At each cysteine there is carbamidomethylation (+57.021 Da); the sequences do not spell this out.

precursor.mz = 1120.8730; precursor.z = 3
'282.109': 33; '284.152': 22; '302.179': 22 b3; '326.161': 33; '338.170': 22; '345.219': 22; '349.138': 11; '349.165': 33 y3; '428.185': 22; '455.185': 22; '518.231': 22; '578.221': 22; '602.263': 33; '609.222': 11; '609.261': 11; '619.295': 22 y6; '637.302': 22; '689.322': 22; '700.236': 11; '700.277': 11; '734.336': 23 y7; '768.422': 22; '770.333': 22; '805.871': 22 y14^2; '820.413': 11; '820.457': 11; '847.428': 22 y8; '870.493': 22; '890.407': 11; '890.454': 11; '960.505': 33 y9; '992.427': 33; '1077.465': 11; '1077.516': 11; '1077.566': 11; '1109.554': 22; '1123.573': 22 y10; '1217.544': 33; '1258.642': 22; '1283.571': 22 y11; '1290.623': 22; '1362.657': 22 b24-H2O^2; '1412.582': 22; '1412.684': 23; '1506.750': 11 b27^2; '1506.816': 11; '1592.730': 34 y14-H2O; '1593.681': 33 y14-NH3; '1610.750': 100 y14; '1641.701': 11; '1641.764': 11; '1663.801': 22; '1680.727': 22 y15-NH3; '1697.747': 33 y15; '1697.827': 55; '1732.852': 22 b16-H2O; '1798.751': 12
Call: TSLVSQSSPFKQEMLSPTECYILDNGVDSK, probability 90%
Modifications: only the fixed ones | Calculated monoisotopic mass: 3359.5901 Da | Share of listed intensity explained: 39% | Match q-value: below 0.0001

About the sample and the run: The sample was sourced from Cyprinus carpio. Experimental condition: material: skin mucus; treatment: non-exposed control; group: non-exposed control. Proteins were digested with trypsin. Acquisition instrument: TripleTOF 5600.